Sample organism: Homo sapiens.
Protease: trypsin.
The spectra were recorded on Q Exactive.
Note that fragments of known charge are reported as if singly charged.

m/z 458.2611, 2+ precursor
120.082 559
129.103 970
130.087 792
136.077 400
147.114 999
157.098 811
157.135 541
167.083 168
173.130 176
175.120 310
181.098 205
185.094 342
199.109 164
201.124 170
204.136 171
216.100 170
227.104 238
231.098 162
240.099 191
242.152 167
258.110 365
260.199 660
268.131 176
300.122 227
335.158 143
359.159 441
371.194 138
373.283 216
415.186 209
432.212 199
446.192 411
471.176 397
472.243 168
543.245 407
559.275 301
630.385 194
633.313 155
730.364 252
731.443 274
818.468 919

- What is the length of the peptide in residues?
  Its length is 8 residues.

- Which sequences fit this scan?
  PSTEQLLK
P(correct): 99%

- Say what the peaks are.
  147.114 y_1, 260.199 y_2, 373.283 y_3, 630.385 y_5, 818.468 y_7, 185.094 b_2, 415.186 b_4, 543.245 b_5, 129.103 y_1-H2O, 130.087 y_1-NH3, 167.083 b_2-H2O, 268.131 b_3-H2O, 157.098 a_2, 231.098 int. TE, 240.099 int. EQ-H2O, 242.152 int. QL, 258.110 int. EQ, 359.159 int. TEQ, 371.194 int. EQL, 446.192 int. STEQ, 472.243 int. TEQL

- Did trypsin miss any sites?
  No site was missed.